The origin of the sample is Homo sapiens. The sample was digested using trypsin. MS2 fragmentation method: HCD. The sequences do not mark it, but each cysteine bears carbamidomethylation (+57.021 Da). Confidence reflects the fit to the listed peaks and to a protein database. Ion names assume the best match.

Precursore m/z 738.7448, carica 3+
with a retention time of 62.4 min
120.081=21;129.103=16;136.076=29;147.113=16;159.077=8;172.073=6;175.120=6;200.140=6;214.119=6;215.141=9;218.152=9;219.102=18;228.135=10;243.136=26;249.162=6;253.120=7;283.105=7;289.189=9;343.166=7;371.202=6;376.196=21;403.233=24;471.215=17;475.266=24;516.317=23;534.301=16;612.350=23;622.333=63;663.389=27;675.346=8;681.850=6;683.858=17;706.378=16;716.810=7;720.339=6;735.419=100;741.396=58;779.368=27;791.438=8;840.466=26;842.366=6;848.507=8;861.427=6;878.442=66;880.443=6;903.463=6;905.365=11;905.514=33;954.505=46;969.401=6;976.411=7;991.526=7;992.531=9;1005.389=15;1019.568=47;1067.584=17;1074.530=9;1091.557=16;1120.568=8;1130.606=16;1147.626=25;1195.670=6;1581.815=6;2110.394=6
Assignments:
* 175.120 = y1+
* 376.196 = y3+
* 475.266 = y4+
* 622.333 = y5+
* 735.419 = y6+
* 848.507 = y7+
* 905.514 = y8+
* 1019.568 = y9+
* 1147.626 = y10+
* 612.350 = b6+
* 741.396 = b7+
* 371.202 = b7++
* 840.466 = b8+
* 954.505 = b9+
* 1067.584 = b10+
* 534.301 = b10++
* 683.858 = b13++
* 1130.606 = y10-NH3+
* 992.531 = y18-NH3++
* 675.346 = b13-NH3++
* 172.073 = internal-NG
* 200.140 = internal-NL-CO
* 214.119 = internal-VN
* 215.141 = internal-LE-CO
* 228.135 = internal-NL
* 243.136 = internal-LE
* 343.166 = internal-EVN
* 120.081 = immonium F
Best match: GRGDLLEVNLQNGILFVNSR, probability 0.99
Modifications: none
Formula: C96H160N30O30
Precursor mass error: +9.4 ppm
Backbone bonds with an ion: 13 of 19
Precursor neutral mass: 2213.213 Da
Residues whose order the peaks leave open: G1-L6, N18-S19